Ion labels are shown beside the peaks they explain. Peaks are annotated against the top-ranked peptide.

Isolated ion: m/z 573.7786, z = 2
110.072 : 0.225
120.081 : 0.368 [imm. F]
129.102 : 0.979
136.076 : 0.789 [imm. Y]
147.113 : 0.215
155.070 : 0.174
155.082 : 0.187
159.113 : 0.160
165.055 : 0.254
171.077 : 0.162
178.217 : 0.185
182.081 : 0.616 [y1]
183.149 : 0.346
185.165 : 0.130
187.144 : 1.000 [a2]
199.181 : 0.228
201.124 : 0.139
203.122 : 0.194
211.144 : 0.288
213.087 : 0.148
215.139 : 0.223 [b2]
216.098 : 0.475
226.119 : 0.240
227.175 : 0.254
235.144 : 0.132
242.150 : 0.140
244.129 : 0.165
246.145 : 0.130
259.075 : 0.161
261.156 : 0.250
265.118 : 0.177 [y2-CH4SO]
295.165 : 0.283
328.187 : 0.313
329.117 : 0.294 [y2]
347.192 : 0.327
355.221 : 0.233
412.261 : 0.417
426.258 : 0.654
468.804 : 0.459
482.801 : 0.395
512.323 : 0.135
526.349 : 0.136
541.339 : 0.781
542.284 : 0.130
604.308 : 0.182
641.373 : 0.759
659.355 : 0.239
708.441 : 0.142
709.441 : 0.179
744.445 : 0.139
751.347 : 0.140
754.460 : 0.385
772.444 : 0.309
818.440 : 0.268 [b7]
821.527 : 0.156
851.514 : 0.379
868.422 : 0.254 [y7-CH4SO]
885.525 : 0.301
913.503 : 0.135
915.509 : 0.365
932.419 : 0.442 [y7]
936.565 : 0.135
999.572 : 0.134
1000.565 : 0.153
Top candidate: TLKQFAEM(ox)Y
Confidence: fairly high
Competing matches: none
Modified residues: oxidation on M8
Monoisotopic mass: 1145.5427 Da
Precursor error: -0.0 ppm
Species: Homo sapiens
Measured neutral mass: 1145.543 Da
Residues whose order the peaks leave open: T1-L2, K3-E7
Probably co-isolated: RLLEM(ox)ILNK/2 at m/z 573.34, with y1 147.113, y2 261.156, b4 512.323, b5 659.355, b6 772.444, b7 885.525, b8 999.572

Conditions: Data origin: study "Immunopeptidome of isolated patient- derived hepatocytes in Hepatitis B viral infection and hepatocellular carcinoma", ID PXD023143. The sample was sourced from Homo sapiens. Sample conditions: extract: HLA-I bound peptides (immunoprecipitation). Prep note: protease digestion skipped. Acquisition: HCD on Orbitrap Fusion Lumos.